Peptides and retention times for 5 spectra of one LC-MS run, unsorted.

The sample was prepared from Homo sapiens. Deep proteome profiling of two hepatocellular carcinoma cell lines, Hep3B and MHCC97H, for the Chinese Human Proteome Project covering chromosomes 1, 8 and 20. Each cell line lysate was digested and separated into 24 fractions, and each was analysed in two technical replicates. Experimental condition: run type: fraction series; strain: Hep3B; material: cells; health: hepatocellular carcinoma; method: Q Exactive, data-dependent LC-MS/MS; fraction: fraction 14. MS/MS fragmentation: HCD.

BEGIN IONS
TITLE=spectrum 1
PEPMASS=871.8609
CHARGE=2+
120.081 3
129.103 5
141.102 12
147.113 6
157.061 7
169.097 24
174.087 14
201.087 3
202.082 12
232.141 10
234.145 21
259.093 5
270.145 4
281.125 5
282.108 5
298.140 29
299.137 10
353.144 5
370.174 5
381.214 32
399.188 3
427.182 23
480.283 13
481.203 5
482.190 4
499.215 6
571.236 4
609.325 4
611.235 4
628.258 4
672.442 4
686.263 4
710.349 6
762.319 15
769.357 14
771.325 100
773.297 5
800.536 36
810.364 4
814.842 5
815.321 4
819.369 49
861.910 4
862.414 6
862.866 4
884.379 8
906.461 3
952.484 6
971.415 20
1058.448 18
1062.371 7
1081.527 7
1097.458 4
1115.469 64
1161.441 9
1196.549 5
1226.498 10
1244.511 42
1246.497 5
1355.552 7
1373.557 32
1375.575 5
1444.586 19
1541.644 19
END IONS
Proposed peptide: NSPAEEGSSDC[Carbamidomethyl]EVFSK, secure
Annotation:
m/z 120.08: immonium F
m/z 129.10: y1-H2O
m/z 141.10: internal PA-CO
m/z 147.11: y1
m/z 169.10: internal PA
m/z 174.09: a2
m/z 201.09: internal AE
m/z 202.08: b2
m/z 234.15: y2
m/z 259.09: internal EE
m/z 281.13: b3-H2O
m/z 282.11: b3-NH3
m/z 298.14: internal PAE
m/z 299.14: b3
m/z 353.14: b4-NH3
m/z 370.17: b4
m/z 381.21: y3
m/z 427.18: internal PAEE
m/z 480.28: y4
m/z 481.20: b5-H2O
m/z 482.19: b5-NH3
m/z 499.22: b5
m/z 571.24: internal PAEEGS
m/z 609.33: y5
m/z 611.24: b6-NH3
m/z 628.26: b6
m/z 762.32: y14-H2O(2+)
m/z 769.36: y6
m/z 771.33: y14(2+)
m/z 814.84: y15(2+)
m/z 862.87: p-H2O(2+)
m/z 884.38: y7
m/z 971.42: y8
m/z 1058.45: y9
m/z 1097.46: y10-H2O
m/z 1115.47: y10
m/z 1226.50: y11-H2O
m/z 1244.51: y11
m/z 1355.55: y12-H2O
m/z 1373.56: y12
m/z 1444.59: y13
m/z 1541.64: y14
RT: 20.0 min

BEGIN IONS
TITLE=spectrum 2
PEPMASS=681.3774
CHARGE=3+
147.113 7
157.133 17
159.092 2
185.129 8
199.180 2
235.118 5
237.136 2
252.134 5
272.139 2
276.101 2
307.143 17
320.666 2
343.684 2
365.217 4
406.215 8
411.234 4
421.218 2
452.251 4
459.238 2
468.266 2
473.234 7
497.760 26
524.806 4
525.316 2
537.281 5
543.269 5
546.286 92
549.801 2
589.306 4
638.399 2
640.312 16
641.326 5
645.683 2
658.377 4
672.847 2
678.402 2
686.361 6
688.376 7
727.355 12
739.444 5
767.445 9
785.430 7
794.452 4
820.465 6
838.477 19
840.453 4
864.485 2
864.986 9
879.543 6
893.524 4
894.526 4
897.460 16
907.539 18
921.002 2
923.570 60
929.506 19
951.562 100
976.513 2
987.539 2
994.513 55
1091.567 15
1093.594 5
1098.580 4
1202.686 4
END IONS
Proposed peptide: ALEGLRPTIPPGISPHVC[Carbamidomethyl]K, secure
Annotation:
m/z 147.11: y1
m/z 157.13: a2
m/z 185.13: b2
m/z 235.12: internal PH
m/z 237.14: internal HV
m/z 252.13: internal PPG
m/z 272.14: y4(2+)
m/z 307.14: y2
m/z 320.67: y5(2+)
m/z 365.22: internal IPPG
m/z 406.22: y3
m/z 421.22: internal SPHV
m/z 452.25: internal PPGIS
m/z 497.76: y9(2+)
m/z 524.81: b10(2+)
m/z 537.28: y10-H2O(2+)
m/z 543.27: y4
m/z 546.29: y10(2+)
m/z 589.31: internal PGISPH
m/z 727.36: y6
m/z 820.47: b8-H2O
m/z 838.48: b8
m/z 864.99: y16(2+)
m/z 897.46: y8
m/z 923.57: a9
m/z 929.51: y17(2+)
m/z 951.56: b9
m/z 994.51: y9
m/z 1091.57: y10
m/z 1202.69: b12
RT: 29.8 min

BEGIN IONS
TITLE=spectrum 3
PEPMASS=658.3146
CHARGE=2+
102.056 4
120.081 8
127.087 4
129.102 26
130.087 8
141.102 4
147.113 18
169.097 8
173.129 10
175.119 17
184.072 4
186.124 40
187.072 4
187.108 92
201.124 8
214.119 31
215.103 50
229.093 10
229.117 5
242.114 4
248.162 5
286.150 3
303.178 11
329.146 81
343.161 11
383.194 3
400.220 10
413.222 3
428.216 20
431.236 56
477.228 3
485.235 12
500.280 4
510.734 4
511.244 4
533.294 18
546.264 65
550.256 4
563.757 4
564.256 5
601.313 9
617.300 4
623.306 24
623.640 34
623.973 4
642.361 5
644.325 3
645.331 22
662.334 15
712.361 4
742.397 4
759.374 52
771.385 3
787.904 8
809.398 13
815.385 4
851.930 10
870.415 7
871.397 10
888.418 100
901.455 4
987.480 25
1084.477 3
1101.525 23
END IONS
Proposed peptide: DVNVENVN[Deamidated]QQR, secure
Annotation:
m/z 102.06: immonium E
m/z 175.12: y1
m/z 186.12: internal VN-CO
m/z 187.11: a2
m/z 201.12: internal VE-CO
m/z 214.12: internal VN
m/z 215.10: b2
m/z 229.12: internal VE
m/z 286.15: y2-NH3
m/z 303.18: y2
m/z 329.15: b3
m/z 343.16: internal NVE
m/z 400.22: a4
m/z 413.22: y3-H2O
m/z 428.22: b4
m/z 431.24: y3
m/z 546.26: y4
m/z 645.33: y5
m/z 759.37: y6
m/z 870.42: y7-H2O
m/z 871.40: y7-NH3
m/z 888.42: y7
m/z 987.48: y8
m/z 1101.53: y9
RT: 16.4 min

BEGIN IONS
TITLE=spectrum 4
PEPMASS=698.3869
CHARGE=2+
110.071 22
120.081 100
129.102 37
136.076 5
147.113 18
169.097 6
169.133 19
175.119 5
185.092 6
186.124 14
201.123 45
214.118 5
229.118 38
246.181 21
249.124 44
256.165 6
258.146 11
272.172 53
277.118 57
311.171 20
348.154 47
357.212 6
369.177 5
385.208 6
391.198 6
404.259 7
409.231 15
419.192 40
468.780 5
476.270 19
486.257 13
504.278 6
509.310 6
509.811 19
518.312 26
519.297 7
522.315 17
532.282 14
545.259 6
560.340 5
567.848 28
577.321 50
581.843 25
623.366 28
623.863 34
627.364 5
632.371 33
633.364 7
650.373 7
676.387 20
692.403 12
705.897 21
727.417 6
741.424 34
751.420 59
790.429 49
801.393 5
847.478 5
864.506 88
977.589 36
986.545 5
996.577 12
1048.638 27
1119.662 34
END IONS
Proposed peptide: FEAAILTQLHPR, probable
Annotation:
m/z 110.07: immonium H
m/z 120.08: immonium F
m/z 175.12: y1
m/z 249.12: a2
m/z 256.17: internal AAI
m/z 272.17: y2
m/z 277.12: b2
m/z 348.15: b3
m/z 385.21: internal EAAI
m/z 391.20: a4
m/z 409.23: y3
m/z 419.19: b4
m/z 522.32: y4
m/z 560.34: y10(2+)
m/z 650.37: y5
m/z 751.42: y6
m/z 847.48: y7-NH3
m/z 864.51: y7
m/z 977.59: y8
m/z 1119.66: y10
RT: 32.8 min

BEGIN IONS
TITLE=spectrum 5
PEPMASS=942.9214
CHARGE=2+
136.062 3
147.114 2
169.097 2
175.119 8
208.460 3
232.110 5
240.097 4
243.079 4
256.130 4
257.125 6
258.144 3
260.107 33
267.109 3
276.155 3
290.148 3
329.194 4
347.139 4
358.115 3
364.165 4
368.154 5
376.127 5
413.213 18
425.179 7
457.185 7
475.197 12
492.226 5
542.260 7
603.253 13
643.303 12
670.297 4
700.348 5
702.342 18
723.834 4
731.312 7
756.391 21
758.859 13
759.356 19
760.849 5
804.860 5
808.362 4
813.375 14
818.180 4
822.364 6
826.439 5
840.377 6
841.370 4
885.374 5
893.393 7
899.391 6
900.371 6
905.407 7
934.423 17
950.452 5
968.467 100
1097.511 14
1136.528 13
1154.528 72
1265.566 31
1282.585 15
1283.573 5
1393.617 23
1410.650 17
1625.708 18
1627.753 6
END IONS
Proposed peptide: VC[Carbamidomethyl]SQQQGEPDLTEHEK, secure
Annotation:
m/z 147.11: y1
m/z 232.11: a2
m/z 257.13: internal QQ
m/z 258.14: y2-H2O
m/z 260.11: b2
m/z 267.11: internal EH
m/z 276.16: y2
m/z 347.14: b3
m/z 358.12: internal C[Carbamidomethyl]SQ-H2O
m/z 368.15: internal TEH
m/z 376.13: internal C[Carbamidomethyl]SQ
m/z 413.21: y3
m/z 457.19: b4-H2O
m/z 475.20: b4
m/z 542.26: y4
m/z 603.25: b5
m/z 643.30: y5
m/z 731.31: b6
m/z 756.39: y6
m/z 760.85: y13-H2O(2+)
m/z 804.86: y14-NH3(2+)
m/z 813.38: y14(2+)
m/z 893.39: y15(2+)
m/z 934.42: p-NH3(2+)
m/z 950.45: y8-H2O
m/z 968.47: y8
m/z 1097.51: y9
m/z 1136.53: y10-H2O
m/z 1154.53: y10
m/z 1265.57: y11-NH3
m/z 1282.59: y11
m/z 1393.62: y12-NH3
m/z 1410.65: y12
RT: 14.7 min